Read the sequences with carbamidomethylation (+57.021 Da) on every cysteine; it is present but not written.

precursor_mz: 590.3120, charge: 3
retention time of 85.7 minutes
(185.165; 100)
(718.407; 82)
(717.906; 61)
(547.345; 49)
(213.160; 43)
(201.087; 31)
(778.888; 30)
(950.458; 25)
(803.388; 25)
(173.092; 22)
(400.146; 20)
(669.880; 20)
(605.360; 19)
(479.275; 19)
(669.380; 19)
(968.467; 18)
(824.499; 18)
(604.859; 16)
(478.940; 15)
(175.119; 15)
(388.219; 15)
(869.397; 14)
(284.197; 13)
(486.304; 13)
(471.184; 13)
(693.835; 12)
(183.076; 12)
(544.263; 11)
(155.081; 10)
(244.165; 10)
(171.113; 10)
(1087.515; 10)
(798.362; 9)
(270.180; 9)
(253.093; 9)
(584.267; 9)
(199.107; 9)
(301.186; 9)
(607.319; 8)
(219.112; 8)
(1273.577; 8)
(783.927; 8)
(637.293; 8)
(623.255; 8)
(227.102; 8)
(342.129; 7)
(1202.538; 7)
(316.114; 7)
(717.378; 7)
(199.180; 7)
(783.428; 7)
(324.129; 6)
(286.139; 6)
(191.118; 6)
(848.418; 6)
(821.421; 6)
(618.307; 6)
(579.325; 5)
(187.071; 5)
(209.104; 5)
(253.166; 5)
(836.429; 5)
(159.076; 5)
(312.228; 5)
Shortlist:
1) VIGLLADHFGQTESGPK - confident
PTMs: none | Taxon: Ruegeria pomeroyi | Measured neutral mass: 1767.914 Da
Interpreted peaks:
mz,ion
185.165,a2
213.160,b2
778.888,y15++
950.458,y9
803.388,y8
388.219,y4
284.197,int. IGL
693.835,y13++
544.263,y10++
244.165,y2
1087.515,y10
270.180,b3
301.186,y3
1273.577,y12
637.293,y12++
1202.538,y11
324.129,int. ADH
618.307,y6
Another precursor seems to contribute: LVVADVIAHDE, charge 2, m/z 590.81; its peaks: b3 312.228, y3 400.146, y4 471.184, y5 584.267, y7 798.362, y8 869.397, y9 968.467

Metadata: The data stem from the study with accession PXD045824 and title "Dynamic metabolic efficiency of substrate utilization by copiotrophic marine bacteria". Species in the dataset: Alteromonas macleodii and Ruegeria pomeroyi DSS-3. Proteolysis was carried out with trypsin. Recorded on Orbitrap Fusion.